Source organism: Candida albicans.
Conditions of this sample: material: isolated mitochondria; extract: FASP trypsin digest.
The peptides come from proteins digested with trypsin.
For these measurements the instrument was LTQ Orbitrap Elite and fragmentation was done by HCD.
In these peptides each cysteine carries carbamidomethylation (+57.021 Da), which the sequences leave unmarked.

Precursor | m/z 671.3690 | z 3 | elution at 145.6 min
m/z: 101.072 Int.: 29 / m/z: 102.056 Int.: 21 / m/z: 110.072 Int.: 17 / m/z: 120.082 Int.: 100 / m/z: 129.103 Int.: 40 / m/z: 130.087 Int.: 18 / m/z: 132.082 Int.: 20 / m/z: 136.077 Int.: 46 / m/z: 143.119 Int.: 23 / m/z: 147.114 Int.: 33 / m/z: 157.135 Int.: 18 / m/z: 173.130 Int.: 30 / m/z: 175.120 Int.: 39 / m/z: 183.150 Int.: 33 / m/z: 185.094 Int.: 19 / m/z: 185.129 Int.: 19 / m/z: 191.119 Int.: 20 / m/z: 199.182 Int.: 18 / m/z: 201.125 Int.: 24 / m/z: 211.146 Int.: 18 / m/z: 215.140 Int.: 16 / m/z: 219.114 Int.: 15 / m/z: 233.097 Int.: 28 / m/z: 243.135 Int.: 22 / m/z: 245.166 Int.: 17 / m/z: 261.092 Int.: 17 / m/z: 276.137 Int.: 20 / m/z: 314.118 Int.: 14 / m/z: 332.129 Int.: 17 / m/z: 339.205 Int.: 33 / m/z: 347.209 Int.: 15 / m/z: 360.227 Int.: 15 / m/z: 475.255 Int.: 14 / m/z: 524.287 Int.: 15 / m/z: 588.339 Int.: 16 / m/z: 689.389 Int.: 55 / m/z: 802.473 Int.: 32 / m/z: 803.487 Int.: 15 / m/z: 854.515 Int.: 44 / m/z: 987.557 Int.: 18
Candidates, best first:
- EMALELPLQNAITLDNVK (0.99)
PTMs: none
Chemical formula: C88H150N22O29S
Calculated monoisotopic mass: 2011.0660 Da
Share of listed intensity explained: 41%
Cleavages seen: 9 of 17
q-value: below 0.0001
Organism: Candida albicans
Explained peaks:
- immonium Q, 101.072
- a1, 102.056
- y1-H2O, 129.103
- y1-NH3, 130.087
- y1, 147.114
- a2, 233.097
- b2, 261.092
- b3-H2O, 314.118
- b3, 332.129
- int PLQ, 339.205
- y3, 360.227
- y4, 475.255
- int PLQNA, 524.287
- y5, 588.339
- y6, 689.389
- y7, 802.473
- y9, 987.557